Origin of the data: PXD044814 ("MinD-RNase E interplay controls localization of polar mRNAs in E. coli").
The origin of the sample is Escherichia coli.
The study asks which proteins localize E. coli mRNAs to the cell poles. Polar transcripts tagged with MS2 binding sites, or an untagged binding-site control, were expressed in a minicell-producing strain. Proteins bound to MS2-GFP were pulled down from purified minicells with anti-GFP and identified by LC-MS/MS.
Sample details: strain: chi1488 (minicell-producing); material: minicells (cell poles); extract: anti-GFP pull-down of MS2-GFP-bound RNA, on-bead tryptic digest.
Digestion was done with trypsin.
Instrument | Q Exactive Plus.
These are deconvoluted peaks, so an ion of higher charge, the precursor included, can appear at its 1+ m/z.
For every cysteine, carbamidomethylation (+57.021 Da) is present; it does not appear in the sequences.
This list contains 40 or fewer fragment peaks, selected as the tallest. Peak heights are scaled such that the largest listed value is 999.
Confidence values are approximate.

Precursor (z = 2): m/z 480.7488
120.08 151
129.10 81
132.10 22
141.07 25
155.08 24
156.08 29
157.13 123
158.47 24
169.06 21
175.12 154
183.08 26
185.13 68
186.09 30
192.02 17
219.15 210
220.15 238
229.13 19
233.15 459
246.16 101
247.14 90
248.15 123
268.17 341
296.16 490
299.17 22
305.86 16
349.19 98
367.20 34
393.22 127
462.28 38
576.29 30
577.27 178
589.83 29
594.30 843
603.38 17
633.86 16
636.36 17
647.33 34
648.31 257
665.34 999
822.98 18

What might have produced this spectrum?
[Gln->pyro-Glu]-QAIANSFAR [secure]

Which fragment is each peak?
  120.08 imm(F)
  155.08 a2
  157.13 int AI-CO
  175.12 y1
  183.08 b2
  185.13 int AI
  186.09 int AN
  229.13 y2-NH3
  246.16 y2
  268.17 a3
  296.16 b3
  299.17 int IAN
  367.20 b4
  393.22 y3
  576.29 y5-H2O
  577.27 y5-NH3
  594.30 y5
  647.33 y6-H2O
  648.31 y6-NH3
  665.34 y6

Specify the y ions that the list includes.
y1, y2, y3, y5 and y6.

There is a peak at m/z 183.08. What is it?
m/z 183.08: b2, the first 2 residues (QA), charge 1+.